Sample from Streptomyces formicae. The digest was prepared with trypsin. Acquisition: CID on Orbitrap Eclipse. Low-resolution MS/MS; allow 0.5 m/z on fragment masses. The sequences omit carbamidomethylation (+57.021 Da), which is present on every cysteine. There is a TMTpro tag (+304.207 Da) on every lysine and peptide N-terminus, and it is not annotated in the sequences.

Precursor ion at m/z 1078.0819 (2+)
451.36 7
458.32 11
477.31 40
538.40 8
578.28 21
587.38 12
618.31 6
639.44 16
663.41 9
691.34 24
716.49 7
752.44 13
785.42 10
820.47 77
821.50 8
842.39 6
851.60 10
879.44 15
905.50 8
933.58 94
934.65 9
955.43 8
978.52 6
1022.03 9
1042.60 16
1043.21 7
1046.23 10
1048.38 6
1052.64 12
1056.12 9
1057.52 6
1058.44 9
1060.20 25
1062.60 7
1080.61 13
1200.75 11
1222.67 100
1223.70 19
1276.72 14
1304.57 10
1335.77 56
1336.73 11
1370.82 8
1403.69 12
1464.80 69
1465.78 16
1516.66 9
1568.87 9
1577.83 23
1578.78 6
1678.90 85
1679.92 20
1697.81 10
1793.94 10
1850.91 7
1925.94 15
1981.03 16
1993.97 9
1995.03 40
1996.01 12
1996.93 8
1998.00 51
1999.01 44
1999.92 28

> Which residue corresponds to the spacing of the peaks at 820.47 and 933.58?
The residue matching the gap of 113.11 is leucine or isoleucine (L/I), residue mass 113.08.

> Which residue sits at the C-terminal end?
Arginine (R).

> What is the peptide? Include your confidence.
GDTIEIFPVYEELAVR
Est. probability: 99%

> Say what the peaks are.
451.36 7 ?
458.32 11 y4
477.31 40 b2
538.40 8 y9++
578.28 21 b3
587.38 12 y5
618.31 6 ?
639.44 16 ?
663.41 9 a4
691.34 24 b4
716.49 7 y6
752.44 13 ?
785.42 10 ?
820.47 77 b5
821.50 8 b5 isotope
842.39 6 ?
851.60 10 ?
879.44 15 y7
905.50 8 a6
933.58 94 b6
934.65 9 b6 isotope
955.43 8 ?
978.52 6 y8
1022.03 9 ?
1042.60 16 ?
1043.21 7 ?
1046.23 10 ?
1048.38 6 ?
1052.64 12 a7
1056.12 9 ?
1057.52 6 y9-H2O
1058.44 9 ?
1060.20 25 ?
1062.60 7 b7-H2O
1080.61 13 b7
1200.75 11 ?
1222.67 100 y10
1223.70 19 y10 isotope
1276.72 14 b9
1304.57 10 ?
1335.77 56 y11
1336.73 11 y11 isotope
1370.82 8 ?
1403.69 12 ?
1464.80 69 y12
1465.78 16 y12 isotope
1516.66 9 ?
1568.87 9 b11
1577.83 23 y13
1578.78 6 y13 isotope
1678.90 85 y14
1679.92 20 y14 isotope
1697.81 10 b12
1793.94 10 y15
1850.91 7 ?
1925.94 15 ?
1981.03 16 b15
1993.97 9 ?
1995.03 40 ?
1996.01 12 ?
1996.93 8 ?
1998.00 51 ?
1999.01 44 ?
1999.92 28 ?

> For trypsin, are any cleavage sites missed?
No missed cleavages.

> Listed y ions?
y4, y5, y6, y7, y8, y9, y10, y11, y12, y13, y14 and y15.

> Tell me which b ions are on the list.
b2, b3, b4, b5, b6, b7, b9, b11, b12 and b15.

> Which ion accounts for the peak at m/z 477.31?
The ion b2 accounts for m/z 477.31: the first 2 residues (GD), charge 1+.